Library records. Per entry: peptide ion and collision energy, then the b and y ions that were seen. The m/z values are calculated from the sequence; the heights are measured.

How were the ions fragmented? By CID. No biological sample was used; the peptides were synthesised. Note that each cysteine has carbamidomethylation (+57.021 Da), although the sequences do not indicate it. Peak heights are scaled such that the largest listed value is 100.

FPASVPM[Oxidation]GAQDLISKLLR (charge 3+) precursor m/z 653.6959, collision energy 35
201.147	1	y(3) 2+
245.128	6	b(2)
265.195	1	y(4) 2+
288.203	1	y(2)
308.711	2	y(5) 2+
316.166	5	b(3)
365.253	1	y(6) 2+
401.287	3	y(3)
403.198	3	b(4)
421.795	4	y(7) 2+
479.308	1	y(8) 2+
502.266	12	b(5)
529.382	3	y(4)
543.338	1	y(9) 2+
599.319	2	b(6)
607.367	4	y(11) 2+
616.414	14	y(5)
680.884	2	y(12) 2+
729.411	100	y(13) 2+
729.498	100	y(6)
746.354	3	b(7)
778.945	17	y(14) 2+
779.900	1	b(15) 2+
803.376	1	b(8)
822.461	29	y(15) 2+
836.442	1	b(16) 2+
842.582	3	y(7)
857.980	41	y(16) 2+
874.413	3	b(9)
892.984	2	b(17) 2+
906.506	7	y(17) 2+
957.609	3	y(8)
1002.471	1	b(10)
1085.668	1	y(9)
1117.498	4	b(11)
1213.726	1	y(11)
1230.582	1	b(12)
1343.666	1	b(13)
1360.762	1	y(12)
1430.698	1	b(14)
1457.814	1	y(13)

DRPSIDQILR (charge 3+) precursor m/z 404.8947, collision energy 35
144.605	1	y(2) 2+
175.119	38	y(1)
185.098	12	b(3) 2+
201.147	8	y(3) 2+
265.176	19	y(4) 2+
272.135	20	b(2)
285.156	10	b(5) 2+
288.203	98	y(2)
322.690	74	y(5) 2+
342.669	80	b(6) 2+
369.188	7	b(3)
379.232	4	y(6) 2+
401.287	12	y(3)
422.748	4	y(7) 2+
456.220	15	b(4)
463.241	100	b(8) 2+
471.274	8	y(8) 2+
519.783	11	b(9) 2+
529.346	40	y(4)
549.325	5	y(9) 2+
569.304	61	b(5)
644.373	22	y(5)
684.331	18	b(6)
812.390	10	b(7)
844.489	1	y(7)
925.474	1	b(8)

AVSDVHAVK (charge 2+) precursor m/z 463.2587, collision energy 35
147.113	2	y(1)
171.113	13	b(2)
246.181	2	y(2)
258.145	2	b(3)
277.176	1	y(5) 2+
305.153	1	b(6) 2+
317.218	6	y(3)
334.690	1	y(6) 2+
373.172	3	b(4)
378.206	54	y(7) 2+
390.206	1	b(8) 2+
427.740	13	y(8) 2+
454.277	26	y(4)
472.240	1	b(5)
553.346	8	y(5)
609.299	6	b(6)
668.373	8	y(6)
680.336	4	b(7)
755.405	100	y(7)
779.405	10	b(8)
854.473	1	y(8)

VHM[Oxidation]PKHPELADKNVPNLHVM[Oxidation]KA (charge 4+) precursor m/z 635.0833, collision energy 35
201.109	4	y(5) 3+
203.777	1	b(5) 3+
218.150	5	y(2)
237.135	22	b(2)
238.804	1	y(6) 3+
276.818	2	y(7) 3+
281.815	1	b(7) 3+
301.160	2	y(5) 2+
305.163	1	b(5) 2+
309.169	2	y(8) 3+
342.192	5	y(9) 3+
362.524	1	b(9) 3+
365.185	9	y(3)
380.206	1	y(10) 3+
384.170	15	b(3)
386.203	2	b(10) 3+
422.218	3	b(7) 2+
422.904	4	y(11) 3+
461.247	3	y(12) 3+
463.250	29	y(8) 2+
464.254	16	y(4)
467.243	1	b(12) 3+
481.223	2	b(4)
484.926	4	y(13) 3+
486.740	5	b(8) 2+
505.258	9	b(13) 3+
512.784	12	y(9) 2+
522.620	6	y(14) 3+
538.280	26	b(14) 3+
543.282	17	b(9) 2+
569.805	23	y(10) 2+
570.631	13	b(15) 3+
578.800	15	b(10) 2+
597.986	100	y(16) 3+
601.313	33	y(5)
608.646	41	b(16) 3+
609.318	29	b(5)
643.672	8	y(17) 3+
646.340	5	b(17) 3+
686.370	9	y(18) 3+
691.366	9	y(12) 2+
692.027	17	b(18) 3+
700.361	17	b(12) 2+
714.397	17	y(6)
718.721	34	y(19) 3+
725.049	18	b(19) 3+
726.885	19	y(13) 2+
746.377	50	b(6)
757.383	11	b(13) 2+
767.733	95	y(20) 3+
774.061	17	b(20) 3+
783.427	32	y(14) 2+
806.917	26	b(14) 2+
816.759	8	b(21) 3+
828.440	8	y(7)
843.429	4	b(7)
855.443	5	b(15) 2+
896.475	26	y(16) 2+
912.465	3	b(16) 2+
925.492	37	y(8)
969.007	6	b(17) 2+
972.472	2	b(8)
1024.561	6	y(9)
1037.536	1	b(18) 2+
1077.578	1	y(19) 2+
1085.556	1	b(9)
1138.604	1	y(10)
1156.593	1	b(10)
1266.699	1	y(11)
1271.620	2	b(11)
1381.726	1	y(12)

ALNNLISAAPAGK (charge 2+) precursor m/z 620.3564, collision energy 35
185.128	1	b(2)
204.134	5	y(2)
257.653	1	y(6) 2+
275.171	2	y(3)
299.171	2	b(3)
301.169	1	y(7) 2+
372.224	77	y(4)
413.214	6	b(4)
414.253	2	y(9) 2+
443.261	35	y(5)
471.274	4	y(10) 2+
514.298	24	y(6)
526.298	54	b(5)
528.296	16	y(11) 2+
601.330	94	y(7)
639.382	27	b(6)
714.414	100	y(8)
726.414	9	b(7)
797.452	15	b(8)
827.499	11	y(9)
868.489	47	b(9)
941.541	9	y(10)
965.541	2	b(10)
1036.579	6	b(11)
1055.584	7	y(11)
1093.600	4	b(12)

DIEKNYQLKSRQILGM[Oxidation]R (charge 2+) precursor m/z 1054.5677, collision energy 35
322.154	1	y(2)
358.161	1	b(3)
379.176	1	y(3)
486.256	1	b(4)
488.771	1	y(8) 2+
492.260	1	y(4)
502.756	1	b(8) 2+
552.819	1	y(9) 2+
600.299	2	b(5)
605.344	1	y(5)
609.361	1	y(10) 2+
610.320	1	b(10) 2+
673.390	1	y(11) 2+
688.370	1	b(11) 2+
733.403	3	y(6)
752.399	1	b(12) 2+
754.922	1	y(12) 2+
763.362	1	b(6)
808.941	4	b(13) 2+
811.943	2	y(13) 2+
865.483	3	b(14) 2+
875.991	35	y(14) 2+
889.504	1	y(7)
891.421	3	b(7)
893.994	3	b(15) 2+
967.512	9	b(16) 2+
976.536	13	y(8)
997.054	100	y(16) 2+
1104.631	1	y(9)
1132.600	4	b(9)
1217.715	1	y(10)
1219.632	1	b(10)
1345.773	1	y(11)
1375.733	3	b(11)
1503.791	2	b(12)
1508.837	1	y(12)
1616.875	2	b(13)
1622.880	1	y(13)
1729.960	2	b(14)
1786.981	1	b(15)
1934.016	3	b(16)

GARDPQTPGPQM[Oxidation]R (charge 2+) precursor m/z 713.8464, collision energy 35
285.167	10	b(3)
400.194	100	b(4)
412.206	1	b(8) 2+
440.717	2	b(9) 2+
547.266	1	y(4)
571.767	3	y(10) 2+
604.287	3	y(5)
625.305	10	b(6)
626.791	6	b(12) 2+
649.817	10	y(11) 2+
685.336	3	y(12) 2+
701.340	23	y(6)
726.353	8	b(7)
802.388	5	y(7)
823.406	2	b(8)
880.427	3	b(9)
930.446	1	y(8)
1027.499	84	y(9)
1142.526	7	y(10)
1252.574	3	b(12)